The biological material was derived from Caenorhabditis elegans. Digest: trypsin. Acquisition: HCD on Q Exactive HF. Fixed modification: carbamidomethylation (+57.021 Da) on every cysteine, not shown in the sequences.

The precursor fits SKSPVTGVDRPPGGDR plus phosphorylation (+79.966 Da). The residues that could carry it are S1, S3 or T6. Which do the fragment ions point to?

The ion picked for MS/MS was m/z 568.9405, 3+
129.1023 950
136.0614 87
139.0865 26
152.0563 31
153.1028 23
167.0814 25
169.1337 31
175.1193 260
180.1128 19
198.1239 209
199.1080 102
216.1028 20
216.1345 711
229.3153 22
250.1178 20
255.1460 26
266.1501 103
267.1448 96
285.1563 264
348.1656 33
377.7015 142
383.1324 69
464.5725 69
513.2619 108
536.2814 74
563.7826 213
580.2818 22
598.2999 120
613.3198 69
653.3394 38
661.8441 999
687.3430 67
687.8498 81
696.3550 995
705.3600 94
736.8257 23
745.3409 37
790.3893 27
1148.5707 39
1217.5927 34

The modified residue is S3: SKS[+79.9663]PVTGVDRPPGGDR. A fit to b2 at 216.1345 and y14 2+ at 745.3409 is obtained with S3 and not with S1. b3 at 383.1324, y11 2+ at 563.7826 and y13 2+ at 661.8441 can be explained by S3 but not by T6.

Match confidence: 0.99
Fragment assignments: y1 175.12 | b2-H2O 198.12 | b2-NH3 199.11 | b2 216.13 | b3-H3PO4 285.16 | y7 2+ 377.70 | b3 383.13 | y10 2+ 513.26 | precursor-H3PO4 3+ 536.28 | y11 2+ 563.78 | y6-H2O 580.28 | y6 598.30 | y12 2+ 613.32 | y13-NH3 2+ 653.34 | y13 2+ 661.84 | y14-H3PO4 2+ 696.36 | y14-NH3 2+ 736.83 | y14 2+ 745.34